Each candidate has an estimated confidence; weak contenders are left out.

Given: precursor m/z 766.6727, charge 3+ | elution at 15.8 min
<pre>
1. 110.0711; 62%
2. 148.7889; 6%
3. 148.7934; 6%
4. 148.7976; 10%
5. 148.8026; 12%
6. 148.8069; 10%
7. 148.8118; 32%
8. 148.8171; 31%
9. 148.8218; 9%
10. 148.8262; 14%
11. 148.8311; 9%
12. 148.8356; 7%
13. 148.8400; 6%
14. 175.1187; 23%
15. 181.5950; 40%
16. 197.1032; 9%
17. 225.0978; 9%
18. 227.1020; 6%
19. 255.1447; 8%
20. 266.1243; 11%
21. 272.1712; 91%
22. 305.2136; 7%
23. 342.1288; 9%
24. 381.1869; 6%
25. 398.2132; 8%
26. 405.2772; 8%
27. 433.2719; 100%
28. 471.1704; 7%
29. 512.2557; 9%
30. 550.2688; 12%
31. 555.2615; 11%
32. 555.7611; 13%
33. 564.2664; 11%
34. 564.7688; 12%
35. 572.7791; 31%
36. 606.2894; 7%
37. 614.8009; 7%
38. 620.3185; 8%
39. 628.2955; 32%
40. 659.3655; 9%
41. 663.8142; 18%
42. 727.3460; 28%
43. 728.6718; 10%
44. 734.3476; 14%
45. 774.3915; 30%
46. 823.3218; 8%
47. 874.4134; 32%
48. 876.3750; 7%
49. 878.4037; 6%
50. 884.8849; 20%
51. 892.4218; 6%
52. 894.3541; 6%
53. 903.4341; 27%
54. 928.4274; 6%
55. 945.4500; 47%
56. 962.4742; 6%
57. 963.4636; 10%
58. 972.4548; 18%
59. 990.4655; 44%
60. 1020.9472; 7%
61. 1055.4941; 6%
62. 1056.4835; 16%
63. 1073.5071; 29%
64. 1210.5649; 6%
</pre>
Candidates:
1. [+304.2071]-QPEDESHQAFSQNGS[+79.9663]PR (prob. 99%)
Modifications: a TMTpro tag on the N-terminus and phosphorylation on S15; Molecular formula: C86[13C]7H142N27[15N]2O37P; Source protein: Membrane-associated guanylate kinase, WW and PDZ domain-containing protein 3 (Magi3, Q9EQJ9); Residues: 819-835; Measured neutral mass: 2296.996 Da; Stretches of unproven order: P2-E3, F10-S15
Peak identities:
- 175.1187: y1
- 272.1712: y2
- 433.2719: b1
- 659.3655: b3
- 774.3915: b4
- 903.4341: b5
- 990.4655: b6
- 564.2664: b7++
- 628.2955: b8++
- 663.8142: b9++
- 255.1447: y2-NH3
- 398.2132: y4-H3PO4
- 512.2557: y5-H3PO4
- 727.3460: y7-H3PO4
- 874.4134: y8-H3PO4
- 945.4500: y9-H3PO4
- 1073.5071: y10-H3PO4
- 1210.5649: y11-H3PO4
- 972.4548: b6-H2O
- 555.2615: b7-H2O++
- 405.2772: a1
- 962.4742: a6
- 197.1032: int SH-CO
- 225.0978: int SH
- 227.1020: int PE
- 266.1243: int HQ
- 342.1288: int PED
- 471.1704: int PEDE
- 110.0711: Imm-H
- 305.2136: tag ion
- 555.7611: b7-H2O++ isotope
- 564.7688: b7++ isotope

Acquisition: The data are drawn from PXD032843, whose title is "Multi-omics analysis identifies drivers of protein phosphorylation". The sample was prepared from Mus musculus. Recorded for this sample: strain: Collaborative Cross strains (mixed in multiplex); material: heart; treatment: fasted 6 hours; extract: Fe-NTA phosphopeptide enrichment; multiplexed samples: male and female mice of 58 Collaborative Cross strains plus pooled reference. Enzyme: trypsin. Fragmentation = HCD.